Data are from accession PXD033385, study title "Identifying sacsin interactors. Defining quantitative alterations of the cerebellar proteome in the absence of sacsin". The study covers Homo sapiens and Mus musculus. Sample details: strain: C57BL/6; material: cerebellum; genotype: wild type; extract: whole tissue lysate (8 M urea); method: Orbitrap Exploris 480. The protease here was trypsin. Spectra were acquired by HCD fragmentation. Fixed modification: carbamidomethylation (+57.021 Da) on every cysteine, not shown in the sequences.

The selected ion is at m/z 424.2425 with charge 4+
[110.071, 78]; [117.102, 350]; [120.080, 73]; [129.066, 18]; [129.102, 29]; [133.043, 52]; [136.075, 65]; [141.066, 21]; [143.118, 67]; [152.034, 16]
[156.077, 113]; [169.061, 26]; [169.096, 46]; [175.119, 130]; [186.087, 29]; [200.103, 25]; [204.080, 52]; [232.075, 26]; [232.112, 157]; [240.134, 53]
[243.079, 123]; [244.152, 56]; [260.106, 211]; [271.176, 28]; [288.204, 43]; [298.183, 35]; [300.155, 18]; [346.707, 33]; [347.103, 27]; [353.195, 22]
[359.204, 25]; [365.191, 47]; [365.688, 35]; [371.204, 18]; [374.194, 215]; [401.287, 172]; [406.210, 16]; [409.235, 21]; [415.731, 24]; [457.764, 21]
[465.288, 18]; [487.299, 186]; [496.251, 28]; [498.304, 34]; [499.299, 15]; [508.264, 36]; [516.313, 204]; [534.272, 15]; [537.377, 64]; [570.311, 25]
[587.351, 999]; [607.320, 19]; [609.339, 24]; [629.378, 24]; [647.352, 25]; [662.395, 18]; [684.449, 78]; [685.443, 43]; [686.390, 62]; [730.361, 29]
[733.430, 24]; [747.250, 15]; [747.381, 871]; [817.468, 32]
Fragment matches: immonium H 110.071, y1 156.077, b2-NH3 169.061, b2 186.087, y3-H2O 353.195, y3 371.204, y7^2 409.235, y8^2 457.764, y12^3 465.288, y4 508.264, y7 817.468
First choice: GQDIRIPPPLVHSKH - 90%
Elemental formula: C76H124N24O20
Mass error: -0.9 ppm
Backbone bonds with an ion: 7 of 14
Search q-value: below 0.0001
Protein match: Creatine kinase U-type, mitochondrial (Ckmt1, P30275)
Another precursor seems to contribute: VCADLIR/2 at m/z 423.73, with y1 175.119, b2 260.106, y2 288.204, y3 401.287, y4 516.313, y5 587.351, y6 747.381